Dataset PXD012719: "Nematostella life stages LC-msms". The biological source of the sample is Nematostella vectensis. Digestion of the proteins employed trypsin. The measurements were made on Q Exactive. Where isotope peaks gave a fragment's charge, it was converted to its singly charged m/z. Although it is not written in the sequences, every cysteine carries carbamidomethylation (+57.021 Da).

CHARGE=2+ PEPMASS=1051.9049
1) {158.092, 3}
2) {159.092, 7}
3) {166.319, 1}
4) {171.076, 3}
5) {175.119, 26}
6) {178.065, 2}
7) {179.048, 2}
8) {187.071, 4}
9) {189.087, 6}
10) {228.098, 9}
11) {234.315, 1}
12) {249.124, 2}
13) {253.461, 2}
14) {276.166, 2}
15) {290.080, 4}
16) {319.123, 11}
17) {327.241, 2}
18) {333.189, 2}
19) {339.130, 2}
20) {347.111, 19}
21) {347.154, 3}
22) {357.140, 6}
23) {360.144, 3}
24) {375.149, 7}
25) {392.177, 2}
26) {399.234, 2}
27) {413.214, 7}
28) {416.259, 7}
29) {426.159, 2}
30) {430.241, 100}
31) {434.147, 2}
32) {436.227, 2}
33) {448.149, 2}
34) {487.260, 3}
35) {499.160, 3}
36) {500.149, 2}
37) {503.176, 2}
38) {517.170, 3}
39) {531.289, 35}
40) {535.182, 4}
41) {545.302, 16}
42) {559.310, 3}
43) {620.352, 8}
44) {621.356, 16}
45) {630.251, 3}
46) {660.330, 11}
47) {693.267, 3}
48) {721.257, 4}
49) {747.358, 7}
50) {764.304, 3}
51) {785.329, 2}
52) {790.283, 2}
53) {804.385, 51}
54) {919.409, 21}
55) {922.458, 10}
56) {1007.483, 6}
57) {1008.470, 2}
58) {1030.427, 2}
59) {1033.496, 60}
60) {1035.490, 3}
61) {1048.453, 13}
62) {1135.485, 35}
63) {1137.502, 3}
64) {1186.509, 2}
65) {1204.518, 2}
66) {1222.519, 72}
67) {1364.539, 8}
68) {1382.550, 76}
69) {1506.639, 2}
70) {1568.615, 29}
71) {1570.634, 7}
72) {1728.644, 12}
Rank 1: STGECWCSSEDGSETPGTR [near certain]
PTMs: only the fixed ones | Precursor error: -0.0 ppm | Explained intensity: 72% | Bond coverage: 16 of 18 | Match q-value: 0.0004 | From protein: Thyroglobulin type-1 domain-containing protein (NEMVEDRAFT_v1g107430, A7S7C1)
Fragment ions:
- y1+, 175.119
- y2+, 276.166
- y3+, 333.189
- y4+, 430.241
- y5+, 531.289
- y6+, 660.330
- y7+, 747.358
- y8+, 804.385
- y9+, 919.409
- y10+, 1048.453
- y11+, 1135.485
- y12+, 1222.519
- y13+, 1382.550
- y14+, 1568.615
- y15+, 1728.644
- b2+, 189.087
- b4+, 375.149
- b5+, 535.182
- b6+, 721.257
- y1-NH3+, 158.092
- y4-NH3+, 413.214
- y12-H2O+, 1204.518
- y13-H2O+, 1364.539
- b2-H2O+, 171.076
- b3-H2O+, 228.098
- b4-H2O+, 357.140
- b5-H2O+, 517.170
- a4+, 347.154
- a6+, 693.267
- internal GE, 187.071
- internal EC, 290.080
- internal WCS, 434.147
- internal TGEC, 448.149
- immonium W, 159.092